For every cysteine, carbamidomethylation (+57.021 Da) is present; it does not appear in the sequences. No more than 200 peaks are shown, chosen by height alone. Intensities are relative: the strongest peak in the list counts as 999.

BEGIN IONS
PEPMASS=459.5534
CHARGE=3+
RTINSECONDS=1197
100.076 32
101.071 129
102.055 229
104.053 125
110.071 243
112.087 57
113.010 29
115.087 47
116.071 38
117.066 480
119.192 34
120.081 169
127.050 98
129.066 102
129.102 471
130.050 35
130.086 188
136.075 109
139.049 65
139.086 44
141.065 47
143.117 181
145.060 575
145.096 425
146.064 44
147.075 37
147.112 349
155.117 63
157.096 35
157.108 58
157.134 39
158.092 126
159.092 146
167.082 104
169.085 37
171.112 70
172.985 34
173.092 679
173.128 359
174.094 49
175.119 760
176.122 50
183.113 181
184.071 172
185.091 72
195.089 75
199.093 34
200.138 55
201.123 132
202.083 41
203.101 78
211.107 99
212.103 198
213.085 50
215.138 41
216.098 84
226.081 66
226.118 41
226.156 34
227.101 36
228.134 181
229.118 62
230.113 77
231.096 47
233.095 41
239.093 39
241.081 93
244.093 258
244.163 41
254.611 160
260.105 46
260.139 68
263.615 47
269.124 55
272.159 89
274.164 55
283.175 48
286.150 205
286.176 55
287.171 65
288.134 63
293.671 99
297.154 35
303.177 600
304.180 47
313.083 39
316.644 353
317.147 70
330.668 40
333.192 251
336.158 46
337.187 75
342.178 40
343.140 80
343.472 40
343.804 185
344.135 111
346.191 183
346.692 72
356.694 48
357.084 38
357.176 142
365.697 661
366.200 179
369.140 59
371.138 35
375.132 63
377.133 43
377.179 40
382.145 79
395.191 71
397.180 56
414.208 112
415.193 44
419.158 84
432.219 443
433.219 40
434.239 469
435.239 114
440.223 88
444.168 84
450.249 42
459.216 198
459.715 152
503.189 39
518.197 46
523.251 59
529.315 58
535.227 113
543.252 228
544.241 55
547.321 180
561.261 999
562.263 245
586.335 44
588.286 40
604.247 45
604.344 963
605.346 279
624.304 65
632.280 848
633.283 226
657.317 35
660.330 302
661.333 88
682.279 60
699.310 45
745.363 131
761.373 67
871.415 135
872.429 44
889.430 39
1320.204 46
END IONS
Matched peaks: 175.119 (y1 +R) | 303.177 (y2 +Q) | 432.219 (y3 +E) | 561.261 (y4 +E) | 660.330 (y5 +V) | 330.668 (y5^2+) | 761.373 (y6 +T) | 889.430 (y8 +GA) | 632.280 (y11^2+ +NEM) | 228.134 (b2 +LN) | 357.176 (b3 +E) | 157.108 (y1-H2O) | 158.092 (y1-NH3) | 286.150 (y2-NH3) | 414.208 (y3-H2O) | 415.193 (y3-NH3) | 543.252 (y4-H2O) | 211.107 (b2-NH3) | 699.310 (b7-H2O) | 200.138 (a2) | 212.103 (int(GAT-H2O)) | 230.113 (int(GAT)) | 260.105 (int(MGA)) | 272.159 (int(ATV)) | 375.132 (int(NEM)) | 101.071 (imm(Q)) | 102.055 (imm(E)) | 104.053 (imm(M)) | 112.087 (imm(R-NH3)) | 176.122 (y1 13C) | 304.180 (y2 13C) | 433.219 (y3 13C) | 562.263 (y4 13C) | 661.333 (y5 13C)
Call: LNEMGATVEEQR (99%)
Mods: none
Theoretical neutral mass: 1375.6402 Da
Error: -1.3 ppm
Bonds covered: 10 of 11
Precursor neutral mass: 1375.638 Da
Order taken from the database: G5-A6

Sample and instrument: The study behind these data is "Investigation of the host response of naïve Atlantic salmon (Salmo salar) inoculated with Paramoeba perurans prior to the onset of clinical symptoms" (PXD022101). The biological source of the sample is Salmo salar. Recorded for this sample: material: blood serum. The digestion used trypsin. The mass spectrometer used was Q Exactive, with HCD as the fragmentation method.